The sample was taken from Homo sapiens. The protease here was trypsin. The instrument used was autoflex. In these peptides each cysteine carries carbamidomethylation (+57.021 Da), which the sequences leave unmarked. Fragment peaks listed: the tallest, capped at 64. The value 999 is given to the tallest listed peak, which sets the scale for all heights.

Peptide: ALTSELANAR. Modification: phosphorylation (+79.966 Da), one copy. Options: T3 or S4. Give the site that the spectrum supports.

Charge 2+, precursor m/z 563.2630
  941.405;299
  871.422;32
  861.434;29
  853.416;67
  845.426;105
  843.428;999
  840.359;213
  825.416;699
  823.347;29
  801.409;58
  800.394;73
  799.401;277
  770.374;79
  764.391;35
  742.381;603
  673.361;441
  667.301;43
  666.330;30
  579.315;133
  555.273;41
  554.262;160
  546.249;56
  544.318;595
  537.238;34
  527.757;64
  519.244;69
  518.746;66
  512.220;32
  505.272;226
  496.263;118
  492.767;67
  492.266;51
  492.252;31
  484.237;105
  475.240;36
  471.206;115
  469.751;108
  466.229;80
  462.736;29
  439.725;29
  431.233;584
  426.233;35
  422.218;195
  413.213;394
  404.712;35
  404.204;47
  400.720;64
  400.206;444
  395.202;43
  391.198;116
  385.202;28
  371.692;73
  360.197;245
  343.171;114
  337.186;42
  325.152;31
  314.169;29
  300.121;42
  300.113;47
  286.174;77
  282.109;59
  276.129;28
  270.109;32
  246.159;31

Localization to S4 is in line with b3 at 286.174 and y7 at 840.359; localization to T3 is not. site: S4 | peptide: ALTS[+79.9663]ELANAR.

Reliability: 0.99
Peak assignments:
246.159 → y2
286.174 → b3
314.169 → int(ELA)
337.186 → y6²⁺
343.171 → y3-NH3
360.197 → y3
371.692 → y7-H3PO4²⁺
422.218 → y8-H3PO4²⁺
431.233 → y4
471.206 → y8²⁺
484.237 → b5-H3PO4
518.746 → y9-H2O²⁺
519.244 → y9-NH3²⁺
527.757 → y9²⁺
544.318 → y5
554.262 → parent-H2O²⁺
673.361 → y6
742.381 → y7-H3PO4
840.359 → y7
843.428 → y8-H3PO4
941.405 → y8